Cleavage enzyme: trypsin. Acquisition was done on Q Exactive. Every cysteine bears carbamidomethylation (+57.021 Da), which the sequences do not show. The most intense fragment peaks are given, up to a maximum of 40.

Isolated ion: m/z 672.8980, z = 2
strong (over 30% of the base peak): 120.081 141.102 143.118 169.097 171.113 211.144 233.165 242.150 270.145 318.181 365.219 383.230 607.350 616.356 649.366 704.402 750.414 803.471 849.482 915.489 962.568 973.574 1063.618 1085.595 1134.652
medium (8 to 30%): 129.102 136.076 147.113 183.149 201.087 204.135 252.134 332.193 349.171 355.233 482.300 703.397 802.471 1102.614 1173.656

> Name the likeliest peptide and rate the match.
IPATIVTGFLGAGK (very strong)

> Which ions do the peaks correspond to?
120.08 is imm F, 129.10 is y1-H2O, 141.10 is internal PA-CO, 143.12 is internal LG-CO, 147.11 is y1, 169.10 is internal PA, 171.11 is internal LG, 183.15 is a2, 204.14 is y2, 211.14 is b2, 242.15 is internal LGA, 252.13 is internal PAT-H2O, 270.15 is internal PAT, 318.18 is internal GFL, 332.19 is y4, 355.23 is a4, 365.22 is b4-H2O, 383.23 is b4, 482.30 is internal PATIV, 607.35 is y13-H2O 2+, 616.36 is y13 2+, 649.37 is y7, 750.41 is y8, 849.48 is y9, 962.57 is y10, 1063.62 is y11, 1134.65 is y12

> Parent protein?
Cobalamin biosynthesis protein CobW (LMG27198_28020, A0A9W6GVV7, Methylocystis echinoides), residues 6 to 19; it is shared, with other genes numbering 1.

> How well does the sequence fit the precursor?
Theory gives m/z 672.8979; the error is then +0.1 ppm.